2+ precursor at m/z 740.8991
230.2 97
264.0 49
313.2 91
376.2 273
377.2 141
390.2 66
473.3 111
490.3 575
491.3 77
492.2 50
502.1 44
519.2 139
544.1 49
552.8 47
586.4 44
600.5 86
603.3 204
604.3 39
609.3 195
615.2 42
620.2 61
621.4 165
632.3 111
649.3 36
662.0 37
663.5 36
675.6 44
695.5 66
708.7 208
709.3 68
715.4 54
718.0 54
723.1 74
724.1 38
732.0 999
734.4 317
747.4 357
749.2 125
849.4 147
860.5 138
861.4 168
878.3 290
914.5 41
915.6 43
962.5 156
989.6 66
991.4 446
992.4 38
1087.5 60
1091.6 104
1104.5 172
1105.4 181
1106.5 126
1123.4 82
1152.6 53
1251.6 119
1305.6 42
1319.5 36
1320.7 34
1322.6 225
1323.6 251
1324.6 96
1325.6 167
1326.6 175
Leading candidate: (tmt)-C(cam)ELDIMNK(tmt), near certain, 99%
Matched intensity: 54% | Backbone bonds with an ion: 7 of 7 | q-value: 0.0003 | Source protein: Protein cereblon (CRBN, Q96SW2) | Precursor neutral mass: 1479.784 Da | Order taken from the database: none
Peak labels: 376.2 is y1, 490.3 is y2, 621.4 is y3, 734.4 is y4, 849.4 is y5, 962.5 is y6, 1091.6 is y7, 390.2 is b1, 519.2 is b2, 632.3 is b3, 747.4 is b4, 860.5 is b5, 991.4 is b6, 1105.4 is b7, 603.3 is y3-H2O, 502.1 is b2-NH3, 615.2 is b3-NH3, 1087.5 is b7-H2O, 732.0 is precursor-H2O 2+, 992.4 is b6 isotope, 1106.5 is b7 isotope

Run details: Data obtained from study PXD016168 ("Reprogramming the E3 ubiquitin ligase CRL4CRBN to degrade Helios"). The sample originates from Homo sapiens. Enzyme: trypsin. MS2 spectra: CID, acquired on Orbitrap Fusion Lumos. Expect fragment mass errors of up to 0.5 m/z.